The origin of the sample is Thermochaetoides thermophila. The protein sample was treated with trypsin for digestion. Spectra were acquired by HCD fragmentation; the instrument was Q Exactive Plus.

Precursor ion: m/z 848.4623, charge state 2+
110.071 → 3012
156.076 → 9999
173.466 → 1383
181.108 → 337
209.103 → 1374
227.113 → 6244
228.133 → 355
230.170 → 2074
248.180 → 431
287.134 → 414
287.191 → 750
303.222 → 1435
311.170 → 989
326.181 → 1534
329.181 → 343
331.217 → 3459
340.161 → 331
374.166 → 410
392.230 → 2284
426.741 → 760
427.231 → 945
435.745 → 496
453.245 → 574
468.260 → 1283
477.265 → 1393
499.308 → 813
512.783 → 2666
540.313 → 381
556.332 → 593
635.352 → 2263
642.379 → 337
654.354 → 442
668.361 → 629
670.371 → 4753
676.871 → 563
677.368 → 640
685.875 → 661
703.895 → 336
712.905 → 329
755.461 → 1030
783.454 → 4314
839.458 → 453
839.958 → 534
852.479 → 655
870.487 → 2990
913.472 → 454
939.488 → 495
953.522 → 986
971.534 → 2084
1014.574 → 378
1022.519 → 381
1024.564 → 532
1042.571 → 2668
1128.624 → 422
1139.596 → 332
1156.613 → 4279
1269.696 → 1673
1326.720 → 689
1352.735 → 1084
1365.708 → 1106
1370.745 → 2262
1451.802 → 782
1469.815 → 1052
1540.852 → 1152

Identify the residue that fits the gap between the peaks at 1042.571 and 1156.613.
Observed difference: 114.042. Matching residue: asparagine (N). Residue mass: 114.043.

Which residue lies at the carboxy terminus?
H (histidine).

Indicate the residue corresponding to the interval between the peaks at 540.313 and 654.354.
With a residue mass of 114.043, asparagine (N) matches the gap of 114.041.

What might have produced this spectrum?
(tmt)-TPAGNISTANLTVAH
ID confidence: 99%

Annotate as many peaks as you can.
110.07: imm. H
156.08: y1
209.10: y2-H2O
227.11: y2
228.13: NI internal
230.17: cleaved tag
287.13: TAN internal
303.22: a1
311.17: NLT-H2O internal
326.18: y3
329.18: NLT internal
331.22: b1
340.16: PAGN internal
374.17: STAN internal
427.23: y4
453.25: PAGNI internal
499.31: b3
540.31: y5
556.33: b4
642.38: a5
654.35: y6
670.37: b5
755.46: a6
783.45: b6
839.46: prec-H2O²⁺
839.96: prec-NH3²⁺
852.48: b7-H2O
870.49: b7
913.47: y9
953.52: b8-H2O
971.53: b8
1014.57: a9
1024.56: b9-H2O
1042.57: b9
1128.62: a10
1139.60: b10-NH3
1156.61: b10
1269.70: b11
1352.74: b12-H2O
1365.71: y14
1370.75: b12
1451.80: b13-H2O
1469.82: b13
1540.85: b14

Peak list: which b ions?
b1, b3, b4, b5, b6, b7, b8, b9, b10, b11, b12, b13 and b14.